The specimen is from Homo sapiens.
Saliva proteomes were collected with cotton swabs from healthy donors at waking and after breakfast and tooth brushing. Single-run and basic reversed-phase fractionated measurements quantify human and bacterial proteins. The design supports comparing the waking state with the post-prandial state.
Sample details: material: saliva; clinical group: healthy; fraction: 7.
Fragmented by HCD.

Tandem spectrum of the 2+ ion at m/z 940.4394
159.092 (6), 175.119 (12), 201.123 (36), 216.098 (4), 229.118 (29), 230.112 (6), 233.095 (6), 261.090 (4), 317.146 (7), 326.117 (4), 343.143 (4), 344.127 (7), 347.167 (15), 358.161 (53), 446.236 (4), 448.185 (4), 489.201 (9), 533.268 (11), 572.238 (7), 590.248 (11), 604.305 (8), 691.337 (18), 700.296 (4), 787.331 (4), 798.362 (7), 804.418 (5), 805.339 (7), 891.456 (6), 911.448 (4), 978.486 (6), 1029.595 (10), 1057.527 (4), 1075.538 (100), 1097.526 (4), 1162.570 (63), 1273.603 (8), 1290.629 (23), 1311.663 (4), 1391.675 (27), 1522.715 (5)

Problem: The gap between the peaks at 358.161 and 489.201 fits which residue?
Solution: The interval measures 131.040 and matches methionine (M), residue mass 131.040.

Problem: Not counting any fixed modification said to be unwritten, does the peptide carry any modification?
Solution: Yes. To report: deamidation on Q3.

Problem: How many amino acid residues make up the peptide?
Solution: 18 amino acid residues.

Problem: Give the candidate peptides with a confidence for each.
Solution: DIQ[+0.9840]MTQSPSSLSASVGDR 99%

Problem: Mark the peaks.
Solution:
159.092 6 ?
175.119 12 y1
201.123 36 a2
216.098 4 QS internal
229.118 29 b2
230.112 6 TQ internal
233.095 6 MT internal
261.090 4 Q[+0.9840]M internal
317.146 7 TQS internal
326.117 4 ?
343.143 4 ?
344.127 7 ?
347.167 15 y3
358.161 53 b3
446.236 4 y4
448.185 4 MTQS internal
489.201 9 b4
533.268 11 y5
572.238 7 b5-H2O
590.248 11 b5
604.305 8 y6
691.337 18 y7
700.296 4 b6-H2O
787.331 4 b7-H2O
798.362 7 ?
804.418 5 y8
805.339 7 b7
891.456 6 y9
911.448 4 ?
978.486 6 y10
1029.595 10 ?
1057.527 4 y11-H2O
1075.538 100 y11
1097.526 4 ?
1162.570 63 y12
1273.603 8 y13-NH3
1290.629 23 y13
1311.663 4 ?
1391.675 27 y14
1522.715 5 y15

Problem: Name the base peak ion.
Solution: The signal at m/z 1075.538 is annotated y11: the last 11 residues (PSSLSASVGDR), charge 1+.

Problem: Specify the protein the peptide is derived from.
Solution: Immunoglobulin kappa variable 1D-16 (IGKV1D-16, P01601), residues 23 to 40; number of other genes with the same peptide: 7.

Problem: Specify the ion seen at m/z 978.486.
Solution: m/z 978.486 is due to y10, that is, the last 10 residues (SSLSASVGDR), charge 1+.

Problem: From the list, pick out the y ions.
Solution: y1, y3, y4, y5, y6, y7, y8, y9, y10, y11, y12, y13, y14 and y15.